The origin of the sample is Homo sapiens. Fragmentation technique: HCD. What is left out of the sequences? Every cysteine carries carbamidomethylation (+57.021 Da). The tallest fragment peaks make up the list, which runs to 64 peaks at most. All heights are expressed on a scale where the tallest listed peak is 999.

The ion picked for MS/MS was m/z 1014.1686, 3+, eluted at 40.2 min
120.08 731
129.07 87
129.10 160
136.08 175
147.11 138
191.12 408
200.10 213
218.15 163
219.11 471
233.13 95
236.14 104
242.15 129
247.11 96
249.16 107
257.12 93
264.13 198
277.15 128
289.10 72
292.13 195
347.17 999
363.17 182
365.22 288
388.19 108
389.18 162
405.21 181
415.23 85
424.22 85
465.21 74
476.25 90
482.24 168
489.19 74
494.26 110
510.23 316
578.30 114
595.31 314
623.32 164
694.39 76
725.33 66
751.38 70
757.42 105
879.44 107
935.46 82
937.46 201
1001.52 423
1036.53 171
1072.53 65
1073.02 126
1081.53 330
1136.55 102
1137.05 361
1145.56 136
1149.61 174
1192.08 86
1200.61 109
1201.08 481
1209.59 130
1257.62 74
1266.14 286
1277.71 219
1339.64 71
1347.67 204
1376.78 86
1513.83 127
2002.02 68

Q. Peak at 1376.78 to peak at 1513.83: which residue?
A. A difference of 137.05 is observed; it matches histidine (H), residue mass 137.06.

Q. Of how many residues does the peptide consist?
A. Residues: 25.

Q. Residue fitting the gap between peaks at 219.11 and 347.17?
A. They sit 128.06 apart, and that matches glutamine (Q) (residue mass 128.06).

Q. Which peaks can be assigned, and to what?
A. 120.08 -> F immonium, 129.10 -> y1-H2O, 136.08 -> Y immonium, 147.11 -> y1, 191.12 -> a2, 200.10 -> AQ internal, 218.15 -> y2, 219.11 -> b2, 242.15 -> LQ internal, 249.16 -> YL-CO internal, 257.12 -> QQ internal, 264.13 -> QY-CO internal, 277.15 -> YL internal, 289.10 -> QC internal, 292.13 -> QY internal, 347.17 -> b3, 363.17 -> AQY internal, 365.22 -> y3, 405.21 -> QYL internal, 476.25 -> y4-H2O, 482.24 -> a4, 489.19 -> PFED internal, 494.26 -> y4, 510.23 -> b4, 595.31 -> y5, 623.32 -> b5, 725.33 -> PFEDHV internal, 751.38 -> b6, 757.42 -> y13 2+, 879.44 -> b7, 937.46 -> y8, 1001.52 -> y17 2+, 1036.53 -> y9, 1072.53 -> y18-H2O 2+, 1073.02 -> y18-NH3 2+, 1081.53 -> y18 2+, 1136.55 -> y19-H2O 2+, 1137.05 -> y19-NH3 2+, 1145.56 -> y19 2+, 1149.61 -> y10, 1201.08 -> y20-NH3 2+, 1209.59 -> y20 2+, 1257.62 -> y21-NH3 2+, 1266.14 -> y21 2+, 1277.71 -> y11, 1347.67 -> y22 2+, 1376.78 -> y12, 1513.83 -> y13, 2002.02 -> y17

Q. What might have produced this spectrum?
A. FAQYLQQCPFEDHVKLVNEVTEFAK (99%)